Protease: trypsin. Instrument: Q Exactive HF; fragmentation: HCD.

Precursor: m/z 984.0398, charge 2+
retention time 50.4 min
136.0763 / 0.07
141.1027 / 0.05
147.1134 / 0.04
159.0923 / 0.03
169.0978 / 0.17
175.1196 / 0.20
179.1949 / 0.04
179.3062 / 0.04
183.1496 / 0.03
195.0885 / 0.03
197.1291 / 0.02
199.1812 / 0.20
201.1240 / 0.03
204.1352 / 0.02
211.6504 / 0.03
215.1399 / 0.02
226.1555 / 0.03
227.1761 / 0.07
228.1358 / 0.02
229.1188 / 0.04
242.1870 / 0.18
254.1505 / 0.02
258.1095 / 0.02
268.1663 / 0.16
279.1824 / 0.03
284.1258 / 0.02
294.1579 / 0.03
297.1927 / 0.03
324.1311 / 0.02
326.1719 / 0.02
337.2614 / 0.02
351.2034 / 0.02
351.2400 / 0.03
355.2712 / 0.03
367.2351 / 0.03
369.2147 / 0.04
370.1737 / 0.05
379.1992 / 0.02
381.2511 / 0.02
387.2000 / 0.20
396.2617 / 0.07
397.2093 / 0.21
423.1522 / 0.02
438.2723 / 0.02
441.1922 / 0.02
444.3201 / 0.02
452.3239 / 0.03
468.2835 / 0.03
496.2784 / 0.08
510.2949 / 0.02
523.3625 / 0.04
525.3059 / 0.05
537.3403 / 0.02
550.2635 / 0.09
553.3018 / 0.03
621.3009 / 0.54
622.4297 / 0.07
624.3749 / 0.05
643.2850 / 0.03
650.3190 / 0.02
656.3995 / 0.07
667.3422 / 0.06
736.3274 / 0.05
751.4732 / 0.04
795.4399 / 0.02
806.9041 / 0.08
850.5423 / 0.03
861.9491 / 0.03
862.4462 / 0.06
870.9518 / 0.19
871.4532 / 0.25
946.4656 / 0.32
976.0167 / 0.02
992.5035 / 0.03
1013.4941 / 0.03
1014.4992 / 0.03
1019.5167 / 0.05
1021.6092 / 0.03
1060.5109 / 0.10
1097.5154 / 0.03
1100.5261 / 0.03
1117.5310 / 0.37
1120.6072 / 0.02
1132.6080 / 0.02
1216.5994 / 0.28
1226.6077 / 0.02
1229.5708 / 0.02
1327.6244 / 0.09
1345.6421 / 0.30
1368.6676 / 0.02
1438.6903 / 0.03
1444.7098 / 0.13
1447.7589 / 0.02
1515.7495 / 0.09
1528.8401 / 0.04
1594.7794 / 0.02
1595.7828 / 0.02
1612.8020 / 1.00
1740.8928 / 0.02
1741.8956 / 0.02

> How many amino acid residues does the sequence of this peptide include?
Length: 18 residues.

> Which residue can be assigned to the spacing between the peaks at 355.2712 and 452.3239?
The step is 97.0527; proline (P) has residue mass 97.0528 and matches it.

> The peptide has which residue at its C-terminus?
Arginine, i.e. R.

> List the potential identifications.
LLKPAVEVGNPLDAYPDR (confident)

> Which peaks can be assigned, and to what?
y1 175.1196
y3 387.2000
y4 550.2635
y5 621.3009
y6 736.3274
y8 946.4656
y9 1060.5109
y10 1117.5310
y11 1216.5994
y12 1345.6421
y13 1444.7098
y14 1515.7495
y15 1612.8020
y15^2 806.9041
y16 1740.8928
y16^2 870.9518
b2 227.1761
b3 355.2712
b4 452.3239
b5 523.3625
b6 622.4297
b7 751.4732
b8 850.5423
b10 1021.6092
y3-NH3 370.1737
y12-H2O 1327.6244
y15-H2O 1594.7794
y15-NH3 1595.7828
y16-H2O^2 861.9491
y16-NH3^2 862.4462
b3-H2O 337.2614
a2 199.1812
PA-CO internal 141.1027
PA internal 169.0978
VE-CO internal 201.1240
KP internal 226.1555
VE internal 229.1188
LK internal 242.1870
PAV internal 268.1663
KPA internal 297.1927
PLD internal 326.1719
KPAV internal 396.2617
PAVE internal 397.2093
PAVEV internal 496.2784
PAVEVG internal 553.3018
immonium Y 136.0763
y16^2 iso1 871.4532
y16 iso1 1741.8956

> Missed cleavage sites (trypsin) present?
None.